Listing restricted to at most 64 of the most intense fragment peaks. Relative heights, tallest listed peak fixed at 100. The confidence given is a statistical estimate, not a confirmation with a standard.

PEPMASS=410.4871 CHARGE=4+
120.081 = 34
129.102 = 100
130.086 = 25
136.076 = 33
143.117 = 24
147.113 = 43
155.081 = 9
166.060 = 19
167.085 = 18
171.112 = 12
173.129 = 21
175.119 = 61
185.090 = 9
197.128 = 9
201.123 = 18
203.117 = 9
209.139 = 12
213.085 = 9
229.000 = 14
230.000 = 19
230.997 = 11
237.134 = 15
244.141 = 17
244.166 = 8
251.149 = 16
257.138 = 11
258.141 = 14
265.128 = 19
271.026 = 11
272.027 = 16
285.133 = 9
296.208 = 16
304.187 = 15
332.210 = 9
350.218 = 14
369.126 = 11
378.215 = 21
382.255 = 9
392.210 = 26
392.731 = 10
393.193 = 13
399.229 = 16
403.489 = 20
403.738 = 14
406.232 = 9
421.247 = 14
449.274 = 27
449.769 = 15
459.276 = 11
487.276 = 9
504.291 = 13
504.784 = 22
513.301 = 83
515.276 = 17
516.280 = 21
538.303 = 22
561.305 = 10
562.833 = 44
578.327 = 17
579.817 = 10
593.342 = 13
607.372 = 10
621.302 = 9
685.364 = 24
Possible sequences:
1. [Formyl]-HVLHVQLNRPNKR	75%
Marked peaks:
y8²⁺ 513.301
y1 175.119
y9²⁺ 562.833
y7²⁺ 449.274
y8-NH3²⁺ 504.784
b3 378.215
b2 265.128
b1 166.060
b4 515.276
a2 237.134
y10³⁺ 421.247
b4²⁺ 258.141
a3 350.218
y6²⁺ 392.731
precursor-NH3⁴⁺ 406.232
a4 487.276

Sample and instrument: The sample is from Homo sapiens. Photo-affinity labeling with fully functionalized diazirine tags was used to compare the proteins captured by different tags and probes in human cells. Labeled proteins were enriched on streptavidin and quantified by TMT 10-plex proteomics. Protein digestion was performed with trypsin. Mass spectrometer Orbitrap Fusion Lumos, fragmentation HCD.